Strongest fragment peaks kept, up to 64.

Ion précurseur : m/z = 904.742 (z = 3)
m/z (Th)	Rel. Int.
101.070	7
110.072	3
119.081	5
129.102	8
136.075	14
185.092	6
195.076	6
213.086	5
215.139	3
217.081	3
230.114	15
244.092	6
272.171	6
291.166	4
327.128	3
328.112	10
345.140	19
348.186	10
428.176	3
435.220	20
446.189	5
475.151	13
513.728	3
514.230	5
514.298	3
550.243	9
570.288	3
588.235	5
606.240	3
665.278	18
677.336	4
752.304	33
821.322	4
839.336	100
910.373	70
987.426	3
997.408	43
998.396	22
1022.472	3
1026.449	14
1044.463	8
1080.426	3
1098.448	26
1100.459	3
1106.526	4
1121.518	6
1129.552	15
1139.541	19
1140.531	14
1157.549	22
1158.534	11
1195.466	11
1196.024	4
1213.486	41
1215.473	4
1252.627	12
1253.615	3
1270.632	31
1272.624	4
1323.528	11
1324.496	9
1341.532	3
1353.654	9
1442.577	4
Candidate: ETDM[Oxidation]LLSHTLLTQDTSASSDDSGGSK - secure, 99%
Mods: oxidation on M4
Elemental formula: C108H178N30O49S
Calculated monoisotopic mass: 2711.2080 Da
Protein: Dynein axonemal heavy chain 7 (Dhc36C, Q9VJC6)
Protein positions: 3710-3735
Organism: Drosophila melanogaster
Neutral mass: 2711.204 Da
Residues the ladder does not order: E1-L5, L6-T9, G24-K26
What each peak is: y9 839.336, y10 910.373, y11 997.408, y13 1213.486, y8 752.304, b11 1270.632, y12 1098.448, b10 1157.549, y5 435.220, int TQD 345.140, b10-H2O 1139.541, y7 665.278, int TQ 230.114, a10 1129.552, b9-H2O 1026.449, b4-H2O 475.151, b11-H2O 1252.627, y13-H2O 1195.466, y14-H2O 1323.528, b3-H2O 328.112, y4 348.186, y14-NH3 1324.496, y6 550.243, b12-H2O 1353.654, b9 1044.463, y1-H2O 129.102, Imm-Q 101.070, int QD 244.092, int TQDT 446.189, b2-H2O 213.086, b5-H2O 588.235, b12-H2O 2+ 677.336, y15 1442.577, y3 291.166, y9-H2O 821.322, y14 1341.532, int TQD-H2O 327.128, y12-H2O 1080.426, int TL 215.139, b9-H2O 2+ 513.728, int TD 217.081, b5 606.240, Imm-H 110.072

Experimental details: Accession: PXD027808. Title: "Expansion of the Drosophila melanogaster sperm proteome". Sampled organism(s): Drosophila melanogaster. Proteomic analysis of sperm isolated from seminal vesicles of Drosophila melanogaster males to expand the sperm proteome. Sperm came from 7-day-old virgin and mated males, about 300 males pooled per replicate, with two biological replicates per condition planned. Proteins were cut into peptides with trypsin. The instrument in this experiment was Q Exactive.